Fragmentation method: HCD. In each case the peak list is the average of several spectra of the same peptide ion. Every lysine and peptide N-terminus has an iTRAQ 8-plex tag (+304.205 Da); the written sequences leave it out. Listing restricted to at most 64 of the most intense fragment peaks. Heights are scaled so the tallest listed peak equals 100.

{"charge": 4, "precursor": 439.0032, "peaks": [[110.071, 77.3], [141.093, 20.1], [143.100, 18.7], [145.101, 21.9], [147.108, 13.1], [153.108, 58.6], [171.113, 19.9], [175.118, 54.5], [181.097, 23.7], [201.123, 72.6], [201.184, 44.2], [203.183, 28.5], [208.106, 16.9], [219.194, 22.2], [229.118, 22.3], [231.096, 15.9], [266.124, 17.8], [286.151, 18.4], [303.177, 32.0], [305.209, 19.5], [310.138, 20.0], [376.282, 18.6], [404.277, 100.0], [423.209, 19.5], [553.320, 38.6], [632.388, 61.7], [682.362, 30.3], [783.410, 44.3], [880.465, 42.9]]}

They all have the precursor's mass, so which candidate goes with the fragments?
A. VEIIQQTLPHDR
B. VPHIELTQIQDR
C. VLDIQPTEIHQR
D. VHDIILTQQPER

Choose C, VLDIQPTEIHQR.

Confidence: secure
Interpreted peaks: 175.118 [y1], 303.177 [y2], 553.320 [y4], 682.362 [y5], 783.410 [y6], 880.465 [y7], 404.277 [b1], 632.388 [b3], 286.151 [y2-NH3], 423.209 [y3-NH3], 376.282 [a1], 201.123 [int LD-CO], 229.118 [int LD], 231.096 [int TE], 266.124 [int HQ], 110.071 [immonium H], 305.209 [cleaved tag]